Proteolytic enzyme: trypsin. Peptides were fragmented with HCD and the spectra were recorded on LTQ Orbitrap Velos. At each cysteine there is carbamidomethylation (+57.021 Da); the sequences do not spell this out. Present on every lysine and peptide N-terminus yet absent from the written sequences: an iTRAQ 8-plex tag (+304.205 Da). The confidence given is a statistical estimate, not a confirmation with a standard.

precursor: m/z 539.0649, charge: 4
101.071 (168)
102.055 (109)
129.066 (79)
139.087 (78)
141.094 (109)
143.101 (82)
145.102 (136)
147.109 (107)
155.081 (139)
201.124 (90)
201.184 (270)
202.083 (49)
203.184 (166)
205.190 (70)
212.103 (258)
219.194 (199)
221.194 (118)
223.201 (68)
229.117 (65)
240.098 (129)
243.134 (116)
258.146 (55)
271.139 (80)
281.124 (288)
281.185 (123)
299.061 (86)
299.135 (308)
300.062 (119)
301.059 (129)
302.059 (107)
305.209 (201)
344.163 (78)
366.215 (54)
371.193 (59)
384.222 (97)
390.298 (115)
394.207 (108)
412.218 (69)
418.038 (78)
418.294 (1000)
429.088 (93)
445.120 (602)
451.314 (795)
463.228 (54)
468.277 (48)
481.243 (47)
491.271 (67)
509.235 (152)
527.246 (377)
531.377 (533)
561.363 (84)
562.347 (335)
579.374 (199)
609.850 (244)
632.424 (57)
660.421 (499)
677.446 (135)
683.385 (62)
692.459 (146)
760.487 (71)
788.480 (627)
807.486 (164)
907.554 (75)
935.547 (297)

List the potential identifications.
ILEQFPGGSIDLQK 0.99

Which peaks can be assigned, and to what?
418.294 [b1+] | 451.314 [y1+] | 788.480 [b4+] | 531.377 [b2+] | 660.421 [b3+] | 527.246 [int(PGGSID)] | 562.347 [y2-NH3+] | 299.135 [int(PGGS)] | 935.547 [b5+] | 212.103 [int(PGG)] | 609.850 [y9++] | 305.209 [cleaved tag] | 579.374 [y2+] | 101.071 [imm Q] | 807.486 [y4+] | 692.459 [y3+] | 155.081 [int(PG)] | 243.134 [int(LE)] | 390.298 [a1+] | 102.055 [imm E] | 201.124 [int(SI)] | 561.363 [y2-H2O+] | 907.554 [a5+] | 760.487 [a4+] | 412.218 [int(PGGSI)] | 229.117 [int(ID)] | 683.385 [y10++] | 371.193 [int(LEQ)] | 632.424 [a3+] | 258.146 [int(GSI)] | 202.083 [int(GGS)]

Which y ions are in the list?
y1, y2, y3, y4, y9 and y10.

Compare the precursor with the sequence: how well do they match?
m/z calculated: 539.0661. Resulting error: -2.2 ppm.

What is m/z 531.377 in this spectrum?
The signal at m/z 531.377 corresponds to b2+, namely the first 2 residues (IL), charge 1+.